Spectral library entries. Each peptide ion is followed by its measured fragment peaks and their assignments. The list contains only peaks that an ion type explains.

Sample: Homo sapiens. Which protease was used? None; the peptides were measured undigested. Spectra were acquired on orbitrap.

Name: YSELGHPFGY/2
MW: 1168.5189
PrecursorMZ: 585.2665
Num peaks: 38
84.043 2 imm(E-H2O)
86.097 11 imm(L/I)
102.055 5 imm(E)
110.071 10 imm(H)
120.081 10 imm(F)
136.076 100 imm(Y)
167.092 2 GH-CO internal
182.081 9 y1
189.086 1 SE-CO internal
195.087 1 GH internal
199.071 2 SE-H2O internal
205.097 1 FG internal
217.082 2 SE internal
217.134 6 PF-CO internal
223.108 24 a2
233.092 9 b2-H2O
235.118 2 HP internal
239.102 4 y2
245.128 10 PF internal
251.102 10 b2
302.150 3 PFG internal
308.171 5 LGH internal
362.133 6 b3-H2O
380.142 2 b3
386.170 3 y3
437.215 9 ELGH internal
439.207 1 GHPF internal
483.223 28 y4
620.281 2 y5
659.310 2 a6
677.301 8 y6
687.306 1 b6
790.384 11 y7
901.410 6 y8-H2O
919.424 9 y8
988.446 2 b9
1006.468 12 y9
1169.527 6 precursor
Conf.: near certain, 99%